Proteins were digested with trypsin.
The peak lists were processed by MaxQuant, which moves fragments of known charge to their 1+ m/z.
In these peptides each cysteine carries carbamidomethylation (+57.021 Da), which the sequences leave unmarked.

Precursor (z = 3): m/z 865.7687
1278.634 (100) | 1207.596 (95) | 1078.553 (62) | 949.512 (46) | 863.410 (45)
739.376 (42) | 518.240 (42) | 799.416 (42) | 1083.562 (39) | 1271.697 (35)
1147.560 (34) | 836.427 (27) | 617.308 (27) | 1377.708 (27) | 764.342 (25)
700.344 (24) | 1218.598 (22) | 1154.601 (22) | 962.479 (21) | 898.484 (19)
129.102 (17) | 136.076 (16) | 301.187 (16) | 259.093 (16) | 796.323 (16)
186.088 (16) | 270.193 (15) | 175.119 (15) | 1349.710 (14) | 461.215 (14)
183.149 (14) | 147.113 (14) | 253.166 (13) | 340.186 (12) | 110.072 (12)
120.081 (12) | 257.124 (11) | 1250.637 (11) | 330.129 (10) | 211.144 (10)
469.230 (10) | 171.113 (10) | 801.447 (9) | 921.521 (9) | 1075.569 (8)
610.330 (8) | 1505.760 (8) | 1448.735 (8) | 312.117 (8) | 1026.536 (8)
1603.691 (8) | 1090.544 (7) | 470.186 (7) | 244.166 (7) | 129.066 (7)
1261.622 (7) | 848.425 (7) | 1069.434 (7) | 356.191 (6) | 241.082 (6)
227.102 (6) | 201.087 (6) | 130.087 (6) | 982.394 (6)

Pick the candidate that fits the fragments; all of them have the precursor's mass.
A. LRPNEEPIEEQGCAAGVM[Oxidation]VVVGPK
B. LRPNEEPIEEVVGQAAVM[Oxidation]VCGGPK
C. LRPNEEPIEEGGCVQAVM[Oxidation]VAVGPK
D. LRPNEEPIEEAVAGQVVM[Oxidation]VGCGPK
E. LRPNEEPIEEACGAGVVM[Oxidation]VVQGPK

D

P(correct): 99%
Peak labels: internal-AG = 129.066, y1-H2O = 129.102, y1-NH3 = 130.087, y1 = 147.113, internal-AV = 171.113, b3-H2O^2 = 175.119, internal-PI-CO = 183.149, internal-GQ = 186.088, internal-EA = 201.087, internal-PI = 211.144, internal-EP = 227.102, internal-EE-H2O = 241.082, y2 = 244.166, b2-NH3 = 253.166, internal-AGQ = 257.124, internal-EE = 259.093, b2 = 270.193, y3 = 301.187, internal-EEA-H2O = 312.117, internal-EEA = 330.129, internal-EPI = 340.186, internal-VAGQ = 356.191, y4 = 461.215, internal-EEPI = 469.230, internal-PNEE = 470.186, y5 = 518.240, b5 = 610.330, y6 = 617.308, y7-CH4SO = 700.344, b6 = 739.376, y7 = 764.342, y8-CH4SO = 799.416, b7 = 836.427, y8 = 863.410, y9-CH4SO = 898.484, a8 = 921.521, b8 = 949.512, y9 = 962.479, y10-CH4SO = 1026.536, b9 = 1078.553, y11-CH4SO = 1083.562, y10 = 1090.544, y11 = 1147.560, y12-CH4SO = 1154.601, b10 = 1207.596, y12 = 1218.598, a11 = 1250.637, b11 = 1278.634, a12 = 1349.710, b12 = 1377.708, b13 = 1448.735, b14 = 1505.760